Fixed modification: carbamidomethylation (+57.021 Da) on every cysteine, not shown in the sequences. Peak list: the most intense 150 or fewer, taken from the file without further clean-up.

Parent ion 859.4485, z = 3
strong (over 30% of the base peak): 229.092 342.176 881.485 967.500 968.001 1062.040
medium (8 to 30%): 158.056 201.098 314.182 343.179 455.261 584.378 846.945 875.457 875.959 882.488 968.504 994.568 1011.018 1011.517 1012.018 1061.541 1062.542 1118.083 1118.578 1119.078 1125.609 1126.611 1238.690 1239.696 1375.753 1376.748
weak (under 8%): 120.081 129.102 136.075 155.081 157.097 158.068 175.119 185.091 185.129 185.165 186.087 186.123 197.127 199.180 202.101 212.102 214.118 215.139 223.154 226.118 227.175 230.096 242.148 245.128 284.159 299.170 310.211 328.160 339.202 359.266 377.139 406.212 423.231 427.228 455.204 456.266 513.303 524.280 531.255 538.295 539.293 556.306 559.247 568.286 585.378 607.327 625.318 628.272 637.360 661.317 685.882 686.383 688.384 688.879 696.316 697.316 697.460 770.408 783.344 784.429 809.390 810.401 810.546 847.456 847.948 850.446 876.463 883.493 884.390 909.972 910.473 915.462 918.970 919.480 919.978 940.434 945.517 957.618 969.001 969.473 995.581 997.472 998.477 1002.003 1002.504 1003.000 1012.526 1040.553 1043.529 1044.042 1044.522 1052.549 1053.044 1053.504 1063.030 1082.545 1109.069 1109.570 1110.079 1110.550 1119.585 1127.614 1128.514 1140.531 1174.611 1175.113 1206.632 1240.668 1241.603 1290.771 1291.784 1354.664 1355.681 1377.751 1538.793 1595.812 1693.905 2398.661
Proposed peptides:
* [Carbamyl]-GGALLTSPSGPGYHIMLPFITTFR, probability 0.99
Formula: C119H182N30O32S; Theoretical neutral mass: 2575.3257 Da; Backbone bonds with an ion: 19 of 23; Protein: Erlin-1 (ERLIN1, O75477); Protein positions: 39-62; Measured neutral mass: 2575.324 Da; Residues whose order the peaks leave open: G1-G2, P11-Y13, T22-F23
Fragment ions:
120.081  imm F
136.075  imm Y
155.081  int(GP)
157.097  int(SP-CO)
158.056  b(2)
175.119  y(1)
185.091  int(SP)
185.129  int(AL)
197.127  int(LT-H2O)
199.180  int(LL-CO)
201.098  a(3)
202.101  a(3) iso1
212.102  int(GPG)
215.139  int(LT)
227.175  int(LL)
229.092  b(3)
230.096  b(3) iso1
242.148  int(GAL)
245.128  int(PF)
314.182  a(4)
342.176  b(4)
343.179  b(4) iso1
406.212  y(3)-NH3
423.231  y(3)
455.204  int(PGYH)
455.261  b(5)
456.266  b(5) iso1
524.280  y(4)
538.295  b(6)-H2O
539.293  b(6)-H2O iso1
556.306  b(6)
559.247  int(PSGPGY)
568.286  int(PGYHI)
637.360  y(5)
688.384  y(11)(2+)
688.879  y(11)(2+) iso1
784.429  y(6)
846.945  y(14)(2+)
875.457  y(15)(2+)
875.959  y(15)(2+) iso1
876.463  y(15)(2+) iso2
881.485  y(7)
882.488  y(7) iso1
883.493  y(7) iso2
909.972  y(16)-H2O(2+)
910.473  y(16)-H2O(2+) iso1
918.970  y(16)(2+)
919.480  y(16)(2+) iso1
919.978  y(16)(2+) iso2
967.500  y(17)(2+)
968.001  y(17)(2+) iso1
968.504  y(17)(2+) iso2
969.001  y(17)(2+) iso3
994.568  y(8)
1002.003  y(18)-H2O(2+)
1002.504  y(18)-H2O(2+) iso1
1003.000  y(18)-H2O(2+) iso2
1011.018  y(18)(2+)
1011.517  y(18)(2+) iso1
1012.018  y(18)(2+) iso2
1012.526  y(18)(2+) iso3
1061.541  y(19)(2+)
1062.040  y(19)(2+) iso1
1062.542  y(19)(2+) iso2
1109.069  y(20)-H2O(2+)
1109.570  y(20)-NH3(2+)
1110.079  y(20)-NH3(2+) iso1
1118.083  y(20)(2+)
1118.578  y(20)(2+) iso1
1119.078  y(20)(2+) iso2
1119.585  y(20)(2+) iso3
1125.609  y(9)
1126.611  y(9) iso1
1127.614  y(9) iso2
1174.611  y(21)(2+)
1175.113  y(21)(2+) iso1
1238.690  y(10)
1239.696  y(10) iso1
1375.753  y(11)
1376.748  y(11) iso1
1377.751  y(11) iso2

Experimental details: The origin of the sample is Homo sapiens. Recorded for this sample: run type: fraction series; strain: HEK293; material: cells; dose: 1 mg peptide; fraction: 06. Cleaved with trypsin. Precursors were fragmented using HCD.